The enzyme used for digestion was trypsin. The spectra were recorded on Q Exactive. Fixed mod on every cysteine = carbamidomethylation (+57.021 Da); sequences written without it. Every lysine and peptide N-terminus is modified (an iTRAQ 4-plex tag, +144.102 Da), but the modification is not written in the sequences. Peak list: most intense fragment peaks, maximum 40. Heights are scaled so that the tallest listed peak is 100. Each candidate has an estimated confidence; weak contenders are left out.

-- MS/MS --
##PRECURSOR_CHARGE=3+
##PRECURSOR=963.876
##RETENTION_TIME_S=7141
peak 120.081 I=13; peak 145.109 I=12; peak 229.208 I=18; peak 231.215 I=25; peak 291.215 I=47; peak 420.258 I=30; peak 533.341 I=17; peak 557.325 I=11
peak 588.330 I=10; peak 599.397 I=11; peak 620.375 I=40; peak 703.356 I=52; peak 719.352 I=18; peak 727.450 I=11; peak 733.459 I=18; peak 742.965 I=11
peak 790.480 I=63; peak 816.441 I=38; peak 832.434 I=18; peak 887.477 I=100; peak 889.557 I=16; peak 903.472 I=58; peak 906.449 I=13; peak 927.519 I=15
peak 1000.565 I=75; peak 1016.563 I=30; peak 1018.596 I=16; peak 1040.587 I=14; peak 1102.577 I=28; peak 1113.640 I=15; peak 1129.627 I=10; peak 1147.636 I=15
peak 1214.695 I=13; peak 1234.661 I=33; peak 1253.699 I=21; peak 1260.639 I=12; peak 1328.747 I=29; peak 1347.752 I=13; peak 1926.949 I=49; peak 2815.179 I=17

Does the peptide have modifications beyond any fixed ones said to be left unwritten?
Yes, it is modified: oxidation on M2.

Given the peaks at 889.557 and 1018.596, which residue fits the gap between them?
That is a gap of 129.039, so it matches glutamate (E) (residue mass 129.043).

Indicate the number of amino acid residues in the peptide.
The peptide has 25 residues.

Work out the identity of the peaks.
291.215 (y1), 420.258 (y2), 533.341 (y3), 620.375 (y4), 733.459 (y5), 790.480 (y6), 889.557 (y7), 1018.596 (y8), 1147.636 (y9), 1234.661 (y10), 1347.752 (y11), 719.352 (b5), 832.434 (b6), 903.472 (b7), 1016.563 (b8), 1328.747 (y24-H2O++), 145.109 (intact tag)

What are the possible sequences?
AM[+15.9949]LQDIAILTGGVVISEEVGLSLEK (near certain)

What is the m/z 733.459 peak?
Ion: y5. m/z: 733.459. Corresponds to the last 5 residues (LSLEK), charge 1+.